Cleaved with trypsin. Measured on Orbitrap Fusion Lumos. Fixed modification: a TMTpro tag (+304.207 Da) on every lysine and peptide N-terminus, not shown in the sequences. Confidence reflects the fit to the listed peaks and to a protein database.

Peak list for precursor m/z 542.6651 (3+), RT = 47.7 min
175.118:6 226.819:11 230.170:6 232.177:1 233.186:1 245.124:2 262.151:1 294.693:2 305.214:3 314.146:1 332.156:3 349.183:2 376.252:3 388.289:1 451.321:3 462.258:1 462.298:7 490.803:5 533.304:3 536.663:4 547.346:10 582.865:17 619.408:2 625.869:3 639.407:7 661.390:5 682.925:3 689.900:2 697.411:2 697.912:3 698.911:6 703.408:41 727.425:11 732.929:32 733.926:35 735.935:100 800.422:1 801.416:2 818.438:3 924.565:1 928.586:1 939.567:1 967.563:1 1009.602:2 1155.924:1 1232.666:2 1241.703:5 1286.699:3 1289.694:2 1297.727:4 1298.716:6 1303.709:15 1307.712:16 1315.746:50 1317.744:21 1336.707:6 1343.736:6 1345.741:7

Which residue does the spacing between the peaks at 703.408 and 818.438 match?
The residue matching the gap of 115.030 is aspartate (D), residue mass 115.027.

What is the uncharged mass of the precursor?
The value is 1624.973 Da, the product of (m/z − 1.00728) and 3.

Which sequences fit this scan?
AKDGLALSSR [99%]

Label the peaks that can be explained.
175.12 is y1 | 262.15 is y2 | 349.18 is y3 | 533.30 is y5 | 703.41 is y7 | 818.44 is y8 | 625.87 is y9++ | 376.25 is b1 | 462.30 is b3++ | 490.80 is b4++ | 547.35 is b5++ | 582.87 is b6++ | 639.41 is b7++ | 682.93 is b8++ | 245.12 is y2-NH3 | 332.16 is y3-NH3 | 800.42 is y8-H2O | 801.42 is y8-NH3 | 536.66 is precursor-H2O+++ | 305.21 is tag ion

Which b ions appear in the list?
b1, b3, b4, b5, b6, b7 and b8.